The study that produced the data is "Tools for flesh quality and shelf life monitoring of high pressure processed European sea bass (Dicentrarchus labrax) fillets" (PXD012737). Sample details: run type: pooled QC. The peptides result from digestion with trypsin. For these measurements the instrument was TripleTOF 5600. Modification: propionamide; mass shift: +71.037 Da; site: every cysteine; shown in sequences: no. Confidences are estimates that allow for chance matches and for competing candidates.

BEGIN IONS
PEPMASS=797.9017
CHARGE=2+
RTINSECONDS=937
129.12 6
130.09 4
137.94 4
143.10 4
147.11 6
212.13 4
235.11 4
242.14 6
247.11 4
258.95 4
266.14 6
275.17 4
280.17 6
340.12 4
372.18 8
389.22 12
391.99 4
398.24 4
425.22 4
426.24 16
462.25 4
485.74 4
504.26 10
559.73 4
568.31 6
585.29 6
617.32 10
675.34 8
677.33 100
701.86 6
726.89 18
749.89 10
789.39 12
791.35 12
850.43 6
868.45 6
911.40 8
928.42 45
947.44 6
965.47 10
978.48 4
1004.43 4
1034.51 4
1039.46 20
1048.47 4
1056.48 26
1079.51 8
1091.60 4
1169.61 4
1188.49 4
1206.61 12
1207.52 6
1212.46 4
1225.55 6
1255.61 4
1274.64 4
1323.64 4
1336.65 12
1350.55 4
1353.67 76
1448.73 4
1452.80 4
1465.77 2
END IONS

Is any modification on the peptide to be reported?
No, none.

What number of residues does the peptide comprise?
A total of 15 residues.

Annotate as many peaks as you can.
y1-NH3 at 130.09 | y3 at 275.17 | y4-NH3 at 372.18 | y4 at 389.22 | a5 at 398.24 | b5 at 426.24 | y10++ at 585.29 | y6 at 617.32 | y12++ at 677.33 | prec-NH3++ at 789.39 | y8-NH3 at 911.40 | y8 at 928.42 | b9 at 978.48 | y9-NH3 at 1039.46 | y9 at 1056.48 | b11 at 1206.61 | y12-NH3 at 1336.65 | y12 at 1353.67

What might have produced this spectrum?
AAVPSIQHCLDNGAK - confident

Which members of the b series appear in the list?
b5, b9 and b11.

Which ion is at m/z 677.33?
The signal at m/z 677.33 is annotated y12++: the last 12 residues (PSIQHCLDNGAK), charge 2+.